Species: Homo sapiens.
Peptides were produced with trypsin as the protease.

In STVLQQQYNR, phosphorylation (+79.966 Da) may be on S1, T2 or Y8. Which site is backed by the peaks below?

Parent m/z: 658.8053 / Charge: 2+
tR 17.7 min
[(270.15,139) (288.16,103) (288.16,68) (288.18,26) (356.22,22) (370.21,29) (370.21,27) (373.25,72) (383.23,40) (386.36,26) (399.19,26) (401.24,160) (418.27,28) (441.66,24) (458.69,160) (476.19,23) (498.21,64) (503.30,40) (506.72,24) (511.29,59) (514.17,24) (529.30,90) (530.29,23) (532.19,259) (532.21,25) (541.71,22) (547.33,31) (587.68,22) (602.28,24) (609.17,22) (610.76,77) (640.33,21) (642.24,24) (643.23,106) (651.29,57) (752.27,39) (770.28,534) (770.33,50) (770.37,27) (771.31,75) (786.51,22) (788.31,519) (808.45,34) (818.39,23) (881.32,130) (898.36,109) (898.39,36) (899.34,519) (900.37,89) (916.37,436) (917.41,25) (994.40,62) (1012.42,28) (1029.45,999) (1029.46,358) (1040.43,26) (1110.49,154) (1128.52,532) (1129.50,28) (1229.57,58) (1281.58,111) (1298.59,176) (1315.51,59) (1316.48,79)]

So it is Y8: STVLQQQY(ph)NR. Evidence: y5 at 788.31, y7 at 1029.45 and y8 at 1128.52. Fits Y8. Does not fit T2. On the basis of y5 at 788.31, y7 at 1029.45 and y8 at 1128.52, the site that fits is Y8, not S1.

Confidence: 0.99
Assigned peaks: {"b3-H2O": 270.15, "b3": 288.16, "int LQQ": 370.21, "a4": 373.25, "b4-H2O": 383.23, "b4": 401.24, "y6^2+": 458.69, "y7-NH3^2+": 506.72, "b5-H2O": 511.29, "b5": 529.30, "y3": 532.19, "b6-NH3": 640.33, "y4-H2O": 642.24, "y4-NH3": 643.23, "y5": 788.31, "y6-NH3": 899.34, "y6": 916.37, "y7-NH3": 1012.42, "y7": 1029.45, "y8": 1128.52, "y9": 1229.57}